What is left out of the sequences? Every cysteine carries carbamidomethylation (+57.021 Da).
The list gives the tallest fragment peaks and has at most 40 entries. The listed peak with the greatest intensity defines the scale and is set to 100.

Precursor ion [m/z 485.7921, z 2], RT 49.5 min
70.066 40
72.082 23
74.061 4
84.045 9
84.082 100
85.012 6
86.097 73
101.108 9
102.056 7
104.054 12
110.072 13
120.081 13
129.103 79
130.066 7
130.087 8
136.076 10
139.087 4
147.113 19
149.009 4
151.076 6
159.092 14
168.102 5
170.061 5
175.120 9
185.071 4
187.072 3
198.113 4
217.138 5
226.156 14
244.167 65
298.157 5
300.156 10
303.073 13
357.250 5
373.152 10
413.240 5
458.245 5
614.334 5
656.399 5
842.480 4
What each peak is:
- 147.113: y1
- 244.167: y2
- 357.250: y3
- 656.399: y6
- 842.480: y7
- 614.334: b5
- 129.103: y1-H2O
- 130.087: y1-NH3
- 226.156: y2-H2O
- 298.157: b2-NH3
- 101.108: a1
- 300.156: internal ADI
- 373.152: internal WAD
- 413.240: internal ADIL
- 70.066: imm(P)
- 84.082: imm(K-NH3)
- 86.097: imm(L/I)
- 159.092: imm(W)
Assignment: KWADILPK, probability 0.99
Calculated monoisotopic mass: 969.5648 Da | Precursor mass error: +5.0 ppm | Explained intensity: 73% | Protein: Hypothetical (Triheme) protein (KsCSTR_28140, Q1Q0T9) | Residues: 217-224 | Species: Kuenenia stuttgartiensis | Neutral mass: 969.570 Da | Order taken from the database: A3-I5

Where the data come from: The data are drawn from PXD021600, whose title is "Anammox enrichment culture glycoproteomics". The study covers Candidatus Kuenenia stuttgartensis and Candidatus Brocadia sapporoensis. Sample details: material: enrichment culture biomass. Enzymatic digestion was performed using trypsin. Fragmentation: HCD; instrument: Q Exactive.